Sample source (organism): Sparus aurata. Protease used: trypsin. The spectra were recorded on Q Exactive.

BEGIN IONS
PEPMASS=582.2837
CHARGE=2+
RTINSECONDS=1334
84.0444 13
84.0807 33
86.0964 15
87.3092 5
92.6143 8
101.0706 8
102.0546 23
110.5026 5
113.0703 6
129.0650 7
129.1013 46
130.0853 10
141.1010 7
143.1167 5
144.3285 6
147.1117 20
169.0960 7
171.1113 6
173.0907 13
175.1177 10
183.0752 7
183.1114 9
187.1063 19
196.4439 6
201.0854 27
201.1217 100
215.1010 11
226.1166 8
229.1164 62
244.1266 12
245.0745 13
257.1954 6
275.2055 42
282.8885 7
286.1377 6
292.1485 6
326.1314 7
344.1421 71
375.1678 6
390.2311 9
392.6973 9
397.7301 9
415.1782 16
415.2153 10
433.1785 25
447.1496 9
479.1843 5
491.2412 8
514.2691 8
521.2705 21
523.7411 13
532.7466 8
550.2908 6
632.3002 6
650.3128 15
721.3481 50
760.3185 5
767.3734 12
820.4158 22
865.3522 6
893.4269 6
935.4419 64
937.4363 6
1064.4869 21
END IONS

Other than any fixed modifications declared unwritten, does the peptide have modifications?
No, nothing to report.

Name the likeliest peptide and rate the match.
VEDVAEMDKK (confidence 0.99)

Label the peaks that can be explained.
ion	m/z
y1	147.1117
y2	275.2055
y3	390.2311
y4	521.2705
y5	650.3128
y6	721.3481
y7	820.4158
y8	935.4419
y9	1064.4869
y9²⁺	532.7466
b2	229.1164
b3	344.1421
y1-H2O	129.1013
y1-NH3	130.0853
y2-H2O	257.1954
y5-H2O	632.3002
y9-H2O²⁺	523.7411
b3-H2O	326.1314
a2	201.1217
internal VA-CO	143.1167
internal VA	171.1113
internal AE-CO	173.0907
internal AE-H2O	183.0752
internal DV-CO	187.1063
internal AE	201.0854
internal DV	215.1010
internal DK	244.1266
internal ED	245.0745
internal DVA	286.1377
internal MDK	375.1678
internal EDVA	415.1782
internal AEMD	447.1496
immonium E-H2O	84.0444
immonium K-NH3	84.0807
immonium E	102.0546

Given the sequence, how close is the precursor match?
Calculation gives m/z 582.2843, hence an error of -1.0 ppm.

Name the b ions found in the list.
b2 and b3.

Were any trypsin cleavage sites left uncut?
Missed sites: 1, after K9.

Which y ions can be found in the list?
y1, y2, y3, y4, y5, y6, y7, y8 and y9.